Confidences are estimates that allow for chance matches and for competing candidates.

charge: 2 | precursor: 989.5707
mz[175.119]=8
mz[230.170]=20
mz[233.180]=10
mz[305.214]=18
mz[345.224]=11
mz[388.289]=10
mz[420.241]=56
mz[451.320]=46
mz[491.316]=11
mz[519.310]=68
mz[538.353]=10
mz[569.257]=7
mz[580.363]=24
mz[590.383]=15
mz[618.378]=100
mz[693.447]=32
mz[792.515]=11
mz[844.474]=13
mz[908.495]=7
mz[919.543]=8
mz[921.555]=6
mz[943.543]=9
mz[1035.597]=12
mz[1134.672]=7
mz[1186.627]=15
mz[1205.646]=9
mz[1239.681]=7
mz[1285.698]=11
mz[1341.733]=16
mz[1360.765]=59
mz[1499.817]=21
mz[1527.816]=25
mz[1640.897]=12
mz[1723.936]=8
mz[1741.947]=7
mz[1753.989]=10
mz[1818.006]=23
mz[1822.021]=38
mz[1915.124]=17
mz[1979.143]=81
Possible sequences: {"[TMTpro]-DVVPEVNQ[Deamidated]VLEK[TMTpro]": "95%"}
Modifications: a TMTpro tag on the N-terminus, deamidation on Q8 and a TMTpro tag on K12
Molecular formula: C76[13C]14H150N16[15N]4O28
Precursor mass error: -0.6 ppm
Cleavages seen: 10 of 11
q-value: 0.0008
Protein match: Glucose-6-phosphate isomerase (GPI, A0A9F2WK37)
Protein positions: 90-101
Neutral mass: 1977.127 Da
Assignments: 618.378 [b_3], 519.310 [b_2], 1360.765 [y_9], 420.241 [b_1], 451.320 [y_1], 693.447 [y_3], 1527.816 [b_11], 580.363 [y_2], 305.214 [intact tag], 590.383 [a_3], 1186.627 [b_8], 844.474 [b_5], 1035.597 [y_6], 491.316 [a_2], 792.515 [y_4], 1285.698 [b_9], 943.543 [b_6], 1134.672 [y_7], 569.257 [int PEVNQ[Deamidated]], 921.555 [y_5]

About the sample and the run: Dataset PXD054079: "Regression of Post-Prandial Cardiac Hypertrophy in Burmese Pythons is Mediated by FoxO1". The sample was obtained from Python bivittatus. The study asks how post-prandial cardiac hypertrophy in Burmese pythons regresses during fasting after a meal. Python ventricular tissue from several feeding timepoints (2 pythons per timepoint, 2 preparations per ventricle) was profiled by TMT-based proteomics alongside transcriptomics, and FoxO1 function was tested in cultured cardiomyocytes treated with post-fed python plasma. The sample: material: heart ventricle tissue; mixed: pooled feeding timepoints (TMT multiplex). Cleaved with trypsin. The experiment used Q Exactive HF-X as its mass spectrometer. These are deconvoluted peaks, so an ion of higher charge, the precursor included, can appear at its 1+ m/z.